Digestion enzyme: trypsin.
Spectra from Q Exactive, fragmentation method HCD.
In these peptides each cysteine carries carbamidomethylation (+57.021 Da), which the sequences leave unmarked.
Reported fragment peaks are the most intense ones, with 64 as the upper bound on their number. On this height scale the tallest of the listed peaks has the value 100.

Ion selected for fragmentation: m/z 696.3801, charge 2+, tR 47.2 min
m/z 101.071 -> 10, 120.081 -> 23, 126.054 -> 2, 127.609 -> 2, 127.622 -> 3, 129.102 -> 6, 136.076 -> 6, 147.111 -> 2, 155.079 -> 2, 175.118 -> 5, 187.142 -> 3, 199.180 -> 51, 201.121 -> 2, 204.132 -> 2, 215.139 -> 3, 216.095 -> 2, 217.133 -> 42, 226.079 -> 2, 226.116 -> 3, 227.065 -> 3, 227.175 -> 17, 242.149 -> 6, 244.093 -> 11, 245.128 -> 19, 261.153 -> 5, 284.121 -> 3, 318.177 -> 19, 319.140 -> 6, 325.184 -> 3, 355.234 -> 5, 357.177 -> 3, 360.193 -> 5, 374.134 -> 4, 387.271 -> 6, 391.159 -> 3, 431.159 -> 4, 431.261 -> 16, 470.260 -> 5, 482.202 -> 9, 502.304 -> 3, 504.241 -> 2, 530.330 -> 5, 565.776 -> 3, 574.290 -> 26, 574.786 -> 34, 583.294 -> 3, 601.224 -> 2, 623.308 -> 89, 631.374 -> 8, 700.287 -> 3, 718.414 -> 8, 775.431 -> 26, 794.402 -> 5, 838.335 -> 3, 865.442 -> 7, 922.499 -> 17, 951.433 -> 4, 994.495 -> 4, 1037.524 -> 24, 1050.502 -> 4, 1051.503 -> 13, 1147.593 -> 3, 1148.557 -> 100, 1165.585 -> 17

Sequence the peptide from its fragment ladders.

Precursor m/z = 696.3801, charge = 2+, neutral mass = 1390.746 Da.

Here is the y series, read from the C-terminus and starting from water plus a proton (19.018):
y1 147.111: +128.093 = K
y2 204.132: +57.021 = G
y3 261.153: +57.021 = G
y4 318.177: +57.024 = G
y5 431.261: +113.084 = L/I
y6 530.330: +99.069 = V
y7 631.374: +101.044 = T
y8 718.414: +87.040 = S
y9 775.431: +57.017 = G
y10 922.499: +147.068 = F
y11 1037.524: +115.025 = D
y12 1165.585: +128.061 = Q
Delta mass, final y ion to intact peptide (MH+): 226.17 = maybe L/I + L/I

b ladder, starting at 1.007 for a proton, read from the N-terminus:
b2 227.175: +226.168 = maybe L/I + L/I
b3 355.234: +128.059 = Q
b4 470.260: +115.026 = D

These singly charged ions give only part of the sequence: (226.168 Da)QDFGSTVLGGGK. Mass does not tell L from I, so L stands for either.

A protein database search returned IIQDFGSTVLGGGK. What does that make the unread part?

226.168 = II (calculated 226.168)
The whole peptide comes to 1390.746 Da, against 1390.746 measured.

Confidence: 0.99
Fragment annotation: 101.071 imm Q | 120.081 imm F | 129.102 y1-H2O | 147.111 y1 | 199.180 a2 | 201.121 TV internal | 204.132 y2 | 227.175 b2 | 242.149 IQ internal | 244.093 QD internal | 261.153 y3 | 318.177 y4 | 355.234 b3 | 357.177 IQD internal | 391.159 QDF internal | 431.261 y5 | 470.260 b4 | 504.241 IQDF internal | 530.330 y6 | 574.290 y12-H2O^2 | 574.786 y12-NH3^2 | 583.294 y12^2 | 631.374 y7 | 718.414 y8 | 775.431 y9 | 922.499 y10 | 1037.524 y11 | 1148.557 y12-NH3 | 1165.585 y12
Likely also present: FPPGEAYEDVIR (2+, m/z 696.84): 175.118 y1 | 245.128 b2 | 387.271 y3 | 794.402 y6 | 865.442 y7 | 1051.503 y9